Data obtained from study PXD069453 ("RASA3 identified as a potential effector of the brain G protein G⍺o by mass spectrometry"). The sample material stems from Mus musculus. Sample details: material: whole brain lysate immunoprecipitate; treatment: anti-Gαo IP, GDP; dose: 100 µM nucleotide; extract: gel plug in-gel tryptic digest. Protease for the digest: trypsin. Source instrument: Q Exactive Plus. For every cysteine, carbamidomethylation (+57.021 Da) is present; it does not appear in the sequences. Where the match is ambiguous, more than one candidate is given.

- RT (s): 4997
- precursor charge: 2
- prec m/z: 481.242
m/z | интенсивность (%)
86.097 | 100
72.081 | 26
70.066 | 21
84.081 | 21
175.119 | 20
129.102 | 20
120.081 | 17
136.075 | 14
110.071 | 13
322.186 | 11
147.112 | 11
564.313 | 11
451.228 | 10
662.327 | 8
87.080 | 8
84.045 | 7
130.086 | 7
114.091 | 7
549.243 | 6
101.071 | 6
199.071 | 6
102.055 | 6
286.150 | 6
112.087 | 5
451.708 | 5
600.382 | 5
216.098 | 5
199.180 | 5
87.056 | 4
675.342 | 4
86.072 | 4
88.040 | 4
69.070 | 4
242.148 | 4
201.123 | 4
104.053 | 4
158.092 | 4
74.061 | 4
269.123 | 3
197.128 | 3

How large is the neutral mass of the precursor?
The value is 960.469 Da, the product of (m/z − 1.00728) and 2.

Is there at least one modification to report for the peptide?
Yes, the peptide is modified: cyclisation to pyroglutamate on the N-terminus.

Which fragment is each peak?
| m/z | ion |
|---|---|
| 175.119 | y1 |
| 322.186 | y2 |
| 451.228 | y3 |
| 564.313 | y4 |
| 158.092 | y1-NH3 |
| 675.342 | y5-NH3 |
| 84.045 | a1 |
| 216.098 | SQ internal |
| 242.148 | QL internal |
| 86.097 | Imm-L/I |
| 101.071 | Imm-Q |
| 102.055 | Imm-E |
| 112.087 | Imm-R-NH3 |
| 120.081 | Imm-F |

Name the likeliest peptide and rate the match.
- [Gln->pyro-Glu]-QASQLEFR (confidence 0.98)